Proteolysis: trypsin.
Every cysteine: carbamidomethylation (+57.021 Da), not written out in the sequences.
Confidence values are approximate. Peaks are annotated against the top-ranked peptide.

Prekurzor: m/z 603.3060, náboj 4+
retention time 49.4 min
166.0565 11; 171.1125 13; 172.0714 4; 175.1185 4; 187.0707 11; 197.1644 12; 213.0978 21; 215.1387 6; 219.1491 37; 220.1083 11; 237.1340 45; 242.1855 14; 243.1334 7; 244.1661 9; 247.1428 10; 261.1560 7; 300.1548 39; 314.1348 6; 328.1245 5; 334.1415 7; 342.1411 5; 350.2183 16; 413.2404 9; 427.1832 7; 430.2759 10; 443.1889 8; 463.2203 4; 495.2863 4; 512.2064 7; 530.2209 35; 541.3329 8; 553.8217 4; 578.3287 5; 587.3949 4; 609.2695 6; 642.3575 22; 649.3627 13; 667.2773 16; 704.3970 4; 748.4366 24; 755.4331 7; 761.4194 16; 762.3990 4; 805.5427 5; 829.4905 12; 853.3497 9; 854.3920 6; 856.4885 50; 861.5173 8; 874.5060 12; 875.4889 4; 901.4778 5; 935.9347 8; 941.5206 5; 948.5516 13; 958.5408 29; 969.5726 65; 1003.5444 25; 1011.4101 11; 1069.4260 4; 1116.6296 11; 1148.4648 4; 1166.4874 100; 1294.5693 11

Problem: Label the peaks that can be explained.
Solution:
  213.0978 y2
  342.1411 y3
  443.1889 y4
  530.2209 y5
  667.2773 y6
  334.1415 y6++
  853.3497 y7
  427.1832 y7++
  1069.4260 y9
  1166.4874 y10
  1294.5693 y11
  242.1855 b2
  541.3329 b5
  704.3970 b6
  761.4194 b7
  874.5060 b8
  1003.5444 b9
  1116.6296 b10
  512.2064 y5-H2O
  1148.4648 y10-H2O
  856.4885 b8-H2O
  171.1125 int LG
  187.0707 int GE
  215.1387 int EL-CO
  243.1334 int EL
  300.1548 int LGE
  314.1348 int PSE
  413.2404 int LGEL
  463.2203 int GELY

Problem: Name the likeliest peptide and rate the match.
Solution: KLGELYGLELKPSEWHSTEGH
Confidence: secure, 99%
Lower-ranked matches: n/a

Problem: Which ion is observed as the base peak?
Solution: m/z: 1166.4874 | Ion: y10 | Description: the last 10 residues (PSEWHSTEGH), charge 1+

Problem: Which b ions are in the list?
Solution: b2, b5, b6, b7, b8, b9 and b10.

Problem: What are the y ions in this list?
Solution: y2, y3, y4, y5, y6, y7, y9, y10 and y11.

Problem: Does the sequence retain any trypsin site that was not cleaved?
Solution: Missed cleavage count: 1; located after K1.